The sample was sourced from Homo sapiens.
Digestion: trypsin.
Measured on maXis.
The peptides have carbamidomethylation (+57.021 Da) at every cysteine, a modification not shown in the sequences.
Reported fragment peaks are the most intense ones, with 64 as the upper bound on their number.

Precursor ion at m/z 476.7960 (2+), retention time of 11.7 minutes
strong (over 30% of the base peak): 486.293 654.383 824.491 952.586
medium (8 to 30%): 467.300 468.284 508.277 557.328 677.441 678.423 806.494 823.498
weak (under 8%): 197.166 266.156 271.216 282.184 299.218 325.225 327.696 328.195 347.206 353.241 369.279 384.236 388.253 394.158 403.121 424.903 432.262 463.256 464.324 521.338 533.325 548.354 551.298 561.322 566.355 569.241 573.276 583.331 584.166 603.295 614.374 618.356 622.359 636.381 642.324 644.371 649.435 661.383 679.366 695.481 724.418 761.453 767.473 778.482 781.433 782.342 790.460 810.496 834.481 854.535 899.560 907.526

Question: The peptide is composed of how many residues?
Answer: It contains 9 residues.

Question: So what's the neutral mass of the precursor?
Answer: 951.577 Da, where the mass equals 2 times (m/z − 1.00728).

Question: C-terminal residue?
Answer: K (lysine).

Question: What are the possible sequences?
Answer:
- KGLPAPIEK: 0.99

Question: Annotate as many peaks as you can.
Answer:
* 271.216 = a_3
* 282.184 = b_3-17
* 327.696 = y_6^2+
* 384.236 = y_7^2+
* 467.300 = b_5
* 468.284 = precursor-17^2+
* 486.293 = y_4
* 508.277 = internal PAPIE
* 557.328 = y_5
* 636.381 = y_6-18
* 654.383 = y_6
* 677.441 = b_7
* 767.473 = y_7
* 824.491 = y_8
* 952.586 = precursor

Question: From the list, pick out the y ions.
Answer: y4, y5, y6, y7 and y8.

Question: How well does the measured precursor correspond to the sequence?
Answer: The calculated value is m/z 476.7949, and the resulting error is +2.2 ppm.